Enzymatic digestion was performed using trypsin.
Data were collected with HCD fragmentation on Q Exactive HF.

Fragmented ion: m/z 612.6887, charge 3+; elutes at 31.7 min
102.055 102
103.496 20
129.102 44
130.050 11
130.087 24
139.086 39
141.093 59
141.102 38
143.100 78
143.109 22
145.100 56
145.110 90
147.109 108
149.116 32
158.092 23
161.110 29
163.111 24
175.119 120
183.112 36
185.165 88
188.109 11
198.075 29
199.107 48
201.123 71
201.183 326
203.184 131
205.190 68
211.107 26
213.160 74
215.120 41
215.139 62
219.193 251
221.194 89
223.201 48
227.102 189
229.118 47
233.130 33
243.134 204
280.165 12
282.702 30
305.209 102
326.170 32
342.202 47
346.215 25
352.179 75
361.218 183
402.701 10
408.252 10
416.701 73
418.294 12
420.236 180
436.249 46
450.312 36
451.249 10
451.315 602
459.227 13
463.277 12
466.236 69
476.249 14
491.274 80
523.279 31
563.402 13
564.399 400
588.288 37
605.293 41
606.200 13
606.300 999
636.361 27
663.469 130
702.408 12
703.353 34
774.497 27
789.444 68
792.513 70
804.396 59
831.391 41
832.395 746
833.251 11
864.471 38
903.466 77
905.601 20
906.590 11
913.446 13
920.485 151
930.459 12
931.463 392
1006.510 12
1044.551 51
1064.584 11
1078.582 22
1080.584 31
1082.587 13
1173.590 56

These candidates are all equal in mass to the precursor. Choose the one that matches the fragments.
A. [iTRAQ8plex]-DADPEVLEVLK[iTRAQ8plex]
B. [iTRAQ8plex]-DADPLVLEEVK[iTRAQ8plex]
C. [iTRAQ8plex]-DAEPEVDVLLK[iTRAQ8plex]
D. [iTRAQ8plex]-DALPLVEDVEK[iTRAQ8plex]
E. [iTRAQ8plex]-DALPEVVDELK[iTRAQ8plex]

Pick A, [iTRAQ8plex]-DADPEVLEVLK[iTRAQ8plex]. Number of matched b and y ions: 14 for A, 5 for B, 5 for C, 3 for D and 5 for E.

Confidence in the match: very high, 99%
Fragment ions: 451.315 -> y1; 564.399 -> y2; 282.702 -> y2(2+); 663.469 -> y3; 792.513 -> y4; 905.601 -> y5; 420.236 -> b1; 491.274 -> b2; 606.300 -> b3; 703.353 -> b4; 832.395 -> b5; 931.463 -> b6; 1044.551 -> b7; 1173.590 -> b8; 774.497 -> y4-H2O; 588.288 -> b3-H2O; 913.446 -> b6-H2O; 463.277 -> a2; 804.396 -> a5; 903.466 -> a6; 185.165 -> internal-VL-CO; 199.107 -> internal-PE-CO; 201.123 -> internal-EV-CO; 211.107 -> internal-EV-H2O; 213.160 -> internal-VL; 215.139 -> internal-LE-CO; 227.102 -> internal-PE; 229.118 -> internal-EV; 243.134 -> internal-LE; 326.170 -> internal-PEV; 342.202 -> internal-EVL; 102.055 -> imm(E); 305.209 -> tag ion